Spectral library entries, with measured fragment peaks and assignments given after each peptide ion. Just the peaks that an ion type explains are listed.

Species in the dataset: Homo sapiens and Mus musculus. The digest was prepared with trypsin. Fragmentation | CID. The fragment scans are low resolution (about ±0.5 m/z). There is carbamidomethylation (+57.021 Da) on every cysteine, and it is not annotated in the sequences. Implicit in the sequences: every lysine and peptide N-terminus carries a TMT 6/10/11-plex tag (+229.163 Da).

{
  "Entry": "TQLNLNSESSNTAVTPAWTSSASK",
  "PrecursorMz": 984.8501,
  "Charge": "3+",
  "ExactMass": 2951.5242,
  "peaks": {"376.26": [13, "y1+"], "463.26": [20, "y2+"], "498.30": [7, "y7++"], "534.35": [9, "y3+"], "582.41": [39, "y9++"], "621.26": [19, "y4+"], "633.05": [24, "y10++"], "686.53": [8, "b4+"], "708.28": [20, "y5+"], "709.38": [10, "y5+ isotope"], "718.09": [9, "y12++"], "751.00": [38, "b12-H2O++"], "760.09": [52, "b12++"], "786.62": [86, "b13-H2O++"], "795.59": [36, "b13++"], "799.40": [7, "b5+"], "809.37": [27, "y6+"], "845.06": [63, "b14++"], "886.80": [39, "b15-H2O++"], "895.49": [85, "b15++"], "913.42": [15, "b6+"], "995.64": [9, "y7+"], "1072.35": [17, "b18++"], "1123.27": [12, "b19++"], "1163.61": [100, "y9+"], "1164.70": [35, "y9+ isotope"], "1216.57": [9, "b9+"], "1236.72": [13, "b22-H2O++"], "1245.76": [8, "b22++"], "1264.67": [68, "y10+"], "1265.75": [53, "y10+ isotope"], "1363.79": [20, "y11+"], "1518.88": [9, "b12+"], "1688.89": [38, "b14+"], "1689.93": [33, "b14+ isotope"], "1789.99": [30, "b15+"], "1791.01": [14, "b15+ isotope"]}
}
Conf.: very strong

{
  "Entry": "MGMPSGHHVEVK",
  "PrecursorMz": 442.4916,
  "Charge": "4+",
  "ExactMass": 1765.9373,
  "peaks": {"376.23": [8, "y1+"], "377.25": [2, "y1+ isotope"], "407.14": [100, "y9+++"], "418.31": [27, "b2+"], "419.35": [5, "b2+ isotope"], "425.83": [18, "b10-H2O+++"], "475.38": [7, "y2+"], "476.41": [2, "y2+ isotope"], "489.36": [3, "y6++"], "517.86": [7, "y7++"], "532.91": [4, "b8++"], "549.29": [38, "b3+"], "550.24": [9, "b3+ isotope"], "561.43": [17, "y8++"], "601.08": [29, "y9-H2O++"], "604.32": [6, "y3+"], "605.15": [1, "y3+ isotope"], "610.09": [44, "y9++"]}
}
Conf.: very strong

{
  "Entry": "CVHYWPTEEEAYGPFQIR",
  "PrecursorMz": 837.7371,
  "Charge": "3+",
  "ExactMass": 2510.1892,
  "peaks": {"395.33": [10, "b4++"], "488.32": [29, "b5++"], "536.90": [7, "b6++"], "563.27": [6, "y4+"], "626.34": [30, "b3+"], "627.44": [4, "b3+ isotope"], "651.80": [10, "b8++"], "660.33": [47, "y5+"], "661.49": [16, "y5+ isotope"], "716.40": [32, "b9++"], "717.43": [100, "y6+"], "718.38": [30, "y6+ isotope"], "760.23": [17, "y13-H2O++ or y13-NH3++"], "768.67": [25, "y13++"], "781.13": [68, "b10++"], "789.33": [32, "b4+"], "790.30": [6, "b4+ isotope"], "807.49": [7, "b11-H2O++"], "816.25": [79, "b11++"], "853.06": [6, "y14-H2O++"], "862.21": [17, "y14++"], "880.53": [61, "y7+"], "881.61": [14, "y7+ isotope"], "898.05": [80, "b12++"], "926.66": [68, "b13++"], "951.39": [25, "y8+"], "952.32": [18, "y8+ isotope"], "975.47": [87, "b5+"], "976.52": [22, "b5+ isotope"], "1080.68": [15, "y9+"], "1081.60": [7, "y9+ isotope"], "1112.39": [8, "b16++"], "1169.23": [6, "b17++"], "1209.70": [10, "y10+"], "1210.59": [5, "y10+ isotope"], "1338.73": [6, "y11+"], "1536.82": [30, "y13+"], "1537.88": [15, "y13+ isotope"]}
}
Conf.: very strong

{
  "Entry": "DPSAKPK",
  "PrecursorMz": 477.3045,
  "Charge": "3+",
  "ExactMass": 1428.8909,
  "peaks": {"345.17": [37, "b1+"], "415.86": [2, "y3++"], "473.20": [4, "y2+"], "534.32": [2, "y6-H2O++"], "543.39": [100, "y6++"]}
}
Conf.: very strong

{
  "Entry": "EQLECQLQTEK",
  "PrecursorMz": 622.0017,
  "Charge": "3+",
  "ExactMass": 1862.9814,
  "peaks": {"367.71": [9, "y4++"], "376.26": [50, "y1+"], "445.22": [11, "b5++"], "505.26": [47, "y2+"], "509.34": [49, "b6++"], "565.88": [100, "b7++"], "606.26": [45, "y3+"], "680.32": [71, "b9++"], "716.31": [23, "y4-H2O+"], "717.20": [8, "y4-H2O+ isotope"], "729.28": [29, "b4+"], "734.41": [30, "y4+"], "735.98": [66, "b10-H2O++"], "745.16": [21, "b10++"], "889.54": [7, "b5+"], "1017.50": [41, "b6+"], "1130.58": [21, "b7+"]}
}
Conf.: very strong

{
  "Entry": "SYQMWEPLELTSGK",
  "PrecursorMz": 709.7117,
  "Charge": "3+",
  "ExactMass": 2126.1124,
  "peaks": {"376.40": [12, "y1+"], "433.37": [69, "y2+"], "434.46": [9, "y2+ isotope"], "502.39": [2, "y3-H2O+"], "520.22": [25, "y3+"], "521.08": [4, "y3+ isotope"], "537.60": [8, "y8++"], "621.35": [15, "y4+"], "622.29": [4, "y4+ isotope"], "697.72": [36, "b9++"], "734.39": [4, "y5+"], "754.20": [25, "b10++"], "804.62": [47, "b11++"], "839.21": [100, "b12-H2O++"], "867.53": [9, "b13-H2O++"], "1054.54": [19, "b6+"]}
}
Conf.: very strong